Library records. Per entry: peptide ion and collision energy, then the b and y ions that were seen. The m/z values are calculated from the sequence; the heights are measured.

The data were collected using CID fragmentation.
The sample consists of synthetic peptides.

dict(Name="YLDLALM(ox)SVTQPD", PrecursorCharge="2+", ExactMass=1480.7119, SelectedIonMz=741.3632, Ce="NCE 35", peaks=[(231.098,33,"y2"),(460.204,11,"y4"),(646.304,22,"y6"),(689.387,22,"b6"),(793.340,11,"y7"),(836.422,22,"b7"),(1022.523,22,"b9"),(1251.629,100,"b11")])

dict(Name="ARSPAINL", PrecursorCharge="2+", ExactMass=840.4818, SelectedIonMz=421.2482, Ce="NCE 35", peaks=[(132.102,5,"y1"),(228.146,7,"b2"),(246.145,35,"y2"),(298.679,6,"b6++"),(315.178,2,"b3"),(355.701,34,"b7++"),(359.229,6,"y3"),(412.230,100,"b4"),(483.267,12,"b5"),(527.319,2,"y5"),(596.352,63,"b6"),(614.351,3,"y6"),(710.394,27,"b7")])

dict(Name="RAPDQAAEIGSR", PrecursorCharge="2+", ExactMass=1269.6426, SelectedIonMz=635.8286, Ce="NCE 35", peaks=[(228.146,3,"b2"),(319.172,2,"y3"),(420.204,1,"b8++"),(432.257,49,"y4"),(440.225,100,"b4"),(522.259,2,"y10++"),(557.778,2,"y11++"),(561.299,2,"y5"),(568.284,6,"b5"),(703.373,6,"y7"),(710.358,8,"b7"),(831.432,96,"y8"),(839.401,52,"b8"),(946.459,2,"y9"),(952.485,12,"b9"),(1009.506,5,"b10"),(1043.512,20,"y10"),(1096.538,7,"b11"),(1114.549,18,"y11")])

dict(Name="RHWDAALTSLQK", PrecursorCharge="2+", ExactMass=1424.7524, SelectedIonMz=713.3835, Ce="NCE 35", peaks=[(275.171,8,"y2"),(294.167,4,"b2"),(369.178,7,"b6++"),(388.255,6,"y3"),(425.720,9,"b7++"),(475.287,17,"y4"),(476.243,8,"b8++"),(480.247,7,"b3"),(519.759,8,"b9++"),(566.803,3,"y10++"),(576.335,24,"y5"),(595.274,100,"b4"),(635.333,3,"y11++"),(640.331,18,"b11++"),(666.311,15,"b5"),(689.419,12,"y6"),(737.348,32,"b6"),(760.456,9,"y7"),(831.493,89,"y8"),(850.432,43,"b7"),(946.520,10,"y9"),(951.480,19,"b8"),(1038.512,16,"b9"),(1132.600,7,"y10"),(1151.596,56,"b10"),(1269.659,13,"y11"),(1279.654,26,"b11")])

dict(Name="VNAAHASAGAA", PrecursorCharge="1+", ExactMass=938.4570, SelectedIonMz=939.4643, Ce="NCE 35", peaks=[(493.252,11,"b5"),(564.289,33,"b6"),(584.279,11,"y7"),(651.321,21,"b7"),(655.316,7,"y8"),(722.358,30,"b8"),(726.353,8,"y9"),(779.379,26,"b9"),(840.396,1,"y10"),(850.417,100,"b10")])

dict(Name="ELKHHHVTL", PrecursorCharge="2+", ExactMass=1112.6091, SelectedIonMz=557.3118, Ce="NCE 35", peaks=[(233.150,19,"y2"),(332.218,2,"y3"),(371.229,12,"b3"),(372.201,17,"y6++"),(391.706,9,"b6++"),(436.248,36,"y7++"),(441.241,100,"b7++"),(469.277,41,"y4"),(491.764,60,"b8++"),(492.791,83,"y8++"),(508.288,22,"b4"),(606.336,33,"y5"),(645.347,19,"b5"),(743.395,43,"y6"),(782.406,31,"b6"),(871.490,7,"y7"),(881.474,36,"b7"),(982.522,2,"b8")])

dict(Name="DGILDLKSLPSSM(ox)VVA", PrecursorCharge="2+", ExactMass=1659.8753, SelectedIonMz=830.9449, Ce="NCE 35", peaks=[(286.140,2,"b3"),(399.224,3,"b4"),(514.251,3,"b5"),(522.259,1,"y5"),(609.291,4,"y6"),(613.835,1,"b12++"),(627.335,13,"b6"),(687.353,11,"b13++"),(688.379,7,"y13++"),(706.344,100,"y7"),(736.887,23,"b14++"),(744.921,2,"y14++"),(755.430,8,"b7"),(773.431,4,"y15++"),(786.421,70,"b15++"),(819.428,3,"y8"),(842.462,5,"b8"),(906.460,9,"y9"),(955.546,93,"b9"),(1034.555,10,"y10"),(1052.599,3,"b10"),(1139.631,4,"b11"),(1147.639,4,"y11"),(1226.663,2,"b12"),(1262.666,6,"y12"),(1373.698,5,"b13"),(1375.750,2,"y13"),(1472.766,2,"b14")])

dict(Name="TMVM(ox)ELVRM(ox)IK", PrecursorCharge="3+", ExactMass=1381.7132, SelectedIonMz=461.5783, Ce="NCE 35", peaks=[(147.113,1,"y1"),(233.095,9,"b2"),(260.197,2,"y2"),(332.164,1,"b3"),(388.247,2,"y6++"),(452.768,14,"y7++"),(526.286,11,"y8++"),(575.820,100,"y9++"),(618.811,1,"b10++"),(641.340,11,"y10++"),(775.486,1,"y6")])

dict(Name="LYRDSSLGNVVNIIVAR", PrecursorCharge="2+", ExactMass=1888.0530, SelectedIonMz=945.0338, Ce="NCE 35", peaks=[(345.224,8,"y3"),(433.256,16,"b3"),(442.290,2,"y8++"),(458.309,12,"y4"),(499.311,2,"y9++"),(503.751,4,"b9++"),(527.822,2,"y10++"),(548.283,54,"b4"),(553.285,12,"b10++"),(571.393,12,"y5"),(584.364,4,"y11++"),(602.820,6,"b11++"),(635.315,10,"b5"),(659.841,12,"b12++"),(671.396,4,"y13++"),(685.436,24,"y6"),(716.383,18,"b13++"),(722.347,10,"b6"),(728.910,2,"y14++"),(772.925,6,"b14++"),(784.504,34,"y7"),(806.960,28,"y15++"),(822.459,8,"b15++"),(835.431,20,"b7"),(857.978,12,"b16++"),(883.572,34,"y8"),(888.492,14,"y16++"),(892.452,12,"b8"),(997.615,20,"y9"),(1006.495,18,"b9"),(1054.637,72,"y10"),(1105.564,22,"b10"),(1167.721,32,"y11"),(1204.632,24,"b11"),(1254.753,28,"y12"),(1318.675,20,"b12"),(1341.785,100,"y13"),(1431.759,22,"b13"),(1456.812,48,"y14"),(1544.843,16,"b14"),(1643.911,10,"b15"),(1714.949,36,"b16")])

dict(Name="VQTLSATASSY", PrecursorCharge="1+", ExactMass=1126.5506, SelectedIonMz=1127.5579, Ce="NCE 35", peaks=[(529.298,8,"b5"),(599.267,15,"y6"),(600.335,19,"b6"),(686.299,36,"y7"),(701.383,23,"b7"),(772.420,100,"b8"),(799.383,11,"y8"),(859.452,45,"b9"),(900.431,40,"y9"),(946.484,62,"b10"),(1028.490,8,"y10")])

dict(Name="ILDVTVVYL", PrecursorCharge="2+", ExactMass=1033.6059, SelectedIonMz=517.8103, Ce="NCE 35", peaks=[(295.165,60,"y2"),(394.234,80,"y3"),(441.271,40,"b4"),(641.387,100,"b6"),(693.418,20,"y6"),(740.455,80,"b7"),(903.519,60,"b8")])